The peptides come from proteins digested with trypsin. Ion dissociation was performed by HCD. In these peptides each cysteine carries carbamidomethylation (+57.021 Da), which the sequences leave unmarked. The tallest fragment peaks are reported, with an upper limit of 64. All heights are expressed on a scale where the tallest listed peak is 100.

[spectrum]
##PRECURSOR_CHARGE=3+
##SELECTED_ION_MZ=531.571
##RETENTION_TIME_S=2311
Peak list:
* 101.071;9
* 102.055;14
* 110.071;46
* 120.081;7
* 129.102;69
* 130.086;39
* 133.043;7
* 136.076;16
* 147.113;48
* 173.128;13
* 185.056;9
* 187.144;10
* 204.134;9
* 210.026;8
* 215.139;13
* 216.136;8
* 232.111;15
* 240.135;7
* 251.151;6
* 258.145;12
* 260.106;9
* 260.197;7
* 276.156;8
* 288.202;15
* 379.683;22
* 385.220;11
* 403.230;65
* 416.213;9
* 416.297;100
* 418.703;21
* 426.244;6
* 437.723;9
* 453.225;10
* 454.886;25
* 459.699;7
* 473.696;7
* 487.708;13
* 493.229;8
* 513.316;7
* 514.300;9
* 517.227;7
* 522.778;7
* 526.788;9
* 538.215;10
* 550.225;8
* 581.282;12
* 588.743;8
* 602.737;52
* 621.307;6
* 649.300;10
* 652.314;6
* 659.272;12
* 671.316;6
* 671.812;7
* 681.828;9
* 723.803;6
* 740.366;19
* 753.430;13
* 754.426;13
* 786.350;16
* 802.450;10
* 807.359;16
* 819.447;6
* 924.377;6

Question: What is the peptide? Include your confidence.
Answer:
- DDYRVHCEELEK | 99%

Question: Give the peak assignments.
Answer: [(102.055, "imm(E)"), (110.071, "imm(H)"), (129.102, "y1-H2O"), (130.086, "y1-NH3"), (133.043, "imm(C(cam))"), (136.076, "imm(Y)"), (147.113, "y1"), (258.145, "y2-H2O"), (276.156, "y2"), (454.886, "y10³⁺"), (473.696, "b7²⁺"), (493.229, "y11³⁺"), (538.215, "b8²⁺"), (550.225, "b4"), (602.737, "b9²⁺"), (649.300, "b5"), (659.272, "b10²⁺"), (681.828, "y10²⁺"), (723.803, "b11²⁺"), (786.350, "b6"), (807.359, "y6")]